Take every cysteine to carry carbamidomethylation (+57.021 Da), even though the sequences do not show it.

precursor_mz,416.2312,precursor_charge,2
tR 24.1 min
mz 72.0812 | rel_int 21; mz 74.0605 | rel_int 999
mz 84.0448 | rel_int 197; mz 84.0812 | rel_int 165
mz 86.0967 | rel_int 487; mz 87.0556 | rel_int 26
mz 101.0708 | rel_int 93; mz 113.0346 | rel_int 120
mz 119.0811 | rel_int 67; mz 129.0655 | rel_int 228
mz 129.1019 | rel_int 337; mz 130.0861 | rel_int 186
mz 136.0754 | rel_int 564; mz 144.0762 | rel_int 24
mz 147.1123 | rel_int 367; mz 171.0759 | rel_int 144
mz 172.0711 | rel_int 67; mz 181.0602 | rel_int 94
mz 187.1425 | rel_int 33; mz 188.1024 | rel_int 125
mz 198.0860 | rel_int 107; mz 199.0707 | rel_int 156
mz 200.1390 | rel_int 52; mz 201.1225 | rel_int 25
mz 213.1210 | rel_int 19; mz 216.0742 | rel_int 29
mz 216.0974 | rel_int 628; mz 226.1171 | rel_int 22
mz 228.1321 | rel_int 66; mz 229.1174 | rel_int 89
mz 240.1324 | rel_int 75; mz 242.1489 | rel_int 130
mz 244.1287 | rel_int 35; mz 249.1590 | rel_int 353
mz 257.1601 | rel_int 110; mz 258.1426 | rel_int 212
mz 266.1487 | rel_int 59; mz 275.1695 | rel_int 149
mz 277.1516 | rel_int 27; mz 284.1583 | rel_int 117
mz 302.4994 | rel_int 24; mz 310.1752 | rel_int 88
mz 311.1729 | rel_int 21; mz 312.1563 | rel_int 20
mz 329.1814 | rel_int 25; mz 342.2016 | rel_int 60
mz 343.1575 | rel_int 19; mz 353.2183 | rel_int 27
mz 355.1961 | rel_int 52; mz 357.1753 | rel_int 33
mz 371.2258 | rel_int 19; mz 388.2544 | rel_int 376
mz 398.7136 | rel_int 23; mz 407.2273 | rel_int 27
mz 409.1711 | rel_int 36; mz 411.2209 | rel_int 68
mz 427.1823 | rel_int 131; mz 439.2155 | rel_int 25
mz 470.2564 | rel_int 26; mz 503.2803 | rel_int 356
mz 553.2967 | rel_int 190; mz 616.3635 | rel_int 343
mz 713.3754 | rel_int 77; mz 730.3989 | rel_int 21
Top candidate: TNLDLQK
How sure: near certain, 99%
Elemental formula: C35H62N10O13
Calculated monoisotopic mass: 830.4498 Da
Mass error: -2.3 ppm
Share of listed intensity explained: 70%
Protein's organism: Nasonia vitripennis
Measured neutral mass: 830.448 Da
Stretches of unproven order: T1-N2
Matched peaks:
mz 72.0812 | rel_int 21 | id unknown; mz 74.0605 | rel_int 999 | id a_1
mz 84.0448 | rel_int 197 | id imm. Q-NH3; mz 84.0812 | rel_int 165 | id imm. K-NH3
mz 86.0967 | rel_int 487 | id imm. L/I; mz 87.0556 | rel_int 26 | id imm. N
mz 101.0708 | rel_int 93 | id imm. Q; mz 113.0346 | rel_int 120 | id unknown
mz 119.0811 | rel_int 67 | id unknown; mz 129.0655 | rel_int 228 | id unknown
mz 129.1019 | rel_int 337 | id y_1-H2O; mz 130.0861 | rel_int 186 | id y_1-NH3
mz 136.0754 | rel_int 564 | id unknown; mz 144.0762 | rel_int 24 | id unknown
mz 147.1123 | rel_int 367 | id y_1; mz 171.0759 | rel_int 144 | id unknown
mz 172.0711 | rel_int 67 | id unknown; mz 181.0602 | rel_int 94 | id unknown
mz 187.1425 | rel_int 33 | id unknown; mz 188.1024 | rel_int 125 | id a_2
mz 198.0860 | rel_int 107 | id b_2-H2O; mz 199.0707 | rel_int 156 | id b_2-NH3
mz 200.1390 | rel_int 52 | id internal NL-CO; mz 201.1225 | rel_int 25 | id internal LD-CO
mz 213.1210 | rel_int 19 | id unknown; mz 216.0742 | rel_int 29 | id unknown
mz 216.0974 | rel_int 628 | id b_2; mz 226.1171 | rel_int 22 | id unknown
mz 228.1321 | rel_int 66 | id internal NL; mz 229.1174 | rel_int 89 | id internal LD
mz 240.1324 | rel_int 75 | id unknown; mz 242.1489 | rel_int 130 | id internal LQ
mz 244.1287 | rel_int 35 | id unknown; mz 249.1590 | rel_int 353 | id unknown
mz 257.1601 | rel_int 110 | id y_2-H2O; mz 258.1426 | rel_int 212 | id y_2-NH3
mz 266.1487 | rel_int 59 | id unknown; mz 275.1695 | rel_int 149 | id y_2
mz 277.1516 | rel_int 27 | id unknown; mz 284.1583 | rel_int 117 | id unknown
mz 302.4994 | rel_int 24 | id unknown; mz 310.1752 | rel_int 88 | id unknown
mz 311.1729 | rel_int 21 | id b_3-H2O; mz 312.1563 | rel_int 20 | id b_3-NH3
mz 329.1814 | rel_int 25 | id b_3; mz 342.2016 | rel_int 60 | id internal LDL
mz 343.1575 | rel_int 19 | id internal NLD; mz 353.2183 | rel_int 27 | id unknown
mz 355.1961 | rel_int 52 | id unknown; mz 357.1753 | rel_int 33 | id internal DLQ
mz 371.2258 | rel_int 19 | id y_3-NH3; mz 388.2544 | rel_int 376 | id y_3
mz 398.7136 | rel_int 23 | id unknown; mz 407.2273 | rel_int 27 | id prec-H2O++
mz 409.1711 | rel_int 36 | id unknown; mz 411.2209 | rel_int 68 | id unknown
mz 427.1823 | rel_int 131 | id b_4-NH3; mz 439.2155 | rel_int 25 | id unknown
mz 470.2564 | rel_int 26 | id internal LDLQ; mz 503.2803 | rel_int 356 | id y_4
mz 553.2967 | rel_int 190 | id unknown; mz 616.3635 | rel_int 343 | id y_5
mz 713.3754 | rel_int 77 | id y_6-NH3; mz 730.3989 | rel_int 21 | id unknown

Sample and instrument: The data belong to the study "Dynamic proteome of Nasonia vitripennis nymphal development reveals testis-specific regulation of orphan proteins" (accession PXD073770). The biological material was derived from Nasonia vitripennis. Cleaved with trypsin. The instrument used was Q Exactive HF.